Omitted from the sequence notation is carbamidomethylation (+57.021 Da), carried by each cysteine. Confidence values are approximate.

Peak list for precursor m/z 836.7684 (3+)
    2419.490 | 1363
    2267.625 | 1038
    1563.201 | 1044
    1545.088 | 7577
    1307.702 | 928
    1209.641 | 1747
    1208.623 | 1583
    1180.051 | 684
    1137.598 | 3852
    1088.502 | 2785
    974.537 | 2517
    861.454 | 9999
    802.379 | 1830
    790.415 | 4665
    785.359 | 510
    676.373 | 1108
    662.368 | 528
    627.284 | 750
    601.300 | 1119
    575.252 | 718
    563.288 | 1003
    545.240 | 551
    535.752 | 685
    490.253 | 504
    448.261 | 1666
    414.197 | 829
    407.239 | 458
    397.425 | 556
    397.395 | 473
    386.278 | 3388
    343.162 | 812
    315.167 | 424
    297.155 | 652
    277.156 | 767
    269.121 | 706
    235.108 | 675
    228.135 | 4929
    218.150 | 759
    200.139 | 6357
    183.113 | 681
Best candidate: NISMENINTALVAYLANLDMVAK
Est. probability: 99%
Bond coverage: 14 of 22
Protein match: Serine hydroxymethyltransferase (glyA, A0A0B7GS79)
Precursor neutral mass: 2507.283 Da
Fragment matches:
y8+	861.454
a2+	200.139
b2+	228.135
y7+	790.415
y10+	1137.598
b10+	1088.502
y9+	974.537
b7+	802.379
y4+	448.261
y6+	676.373
y5+	563.288
y12+	1307.702
internal ANLD	414.197
internal NLD	343.162
internal YL	277.156
y2+	218.150
b5+	575.252
internal AY	235.108
b3-H2O+	297.155
b7-NH3+	785.359
b3+	315.167

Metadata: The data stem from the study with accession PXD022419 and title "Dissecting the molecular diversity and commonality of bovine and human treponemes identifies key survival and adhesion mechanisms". The sample: organism: Treponema phagedenis; material: cell pellet. The protease used was trypsin. Mass spectrometer: Q Exactive.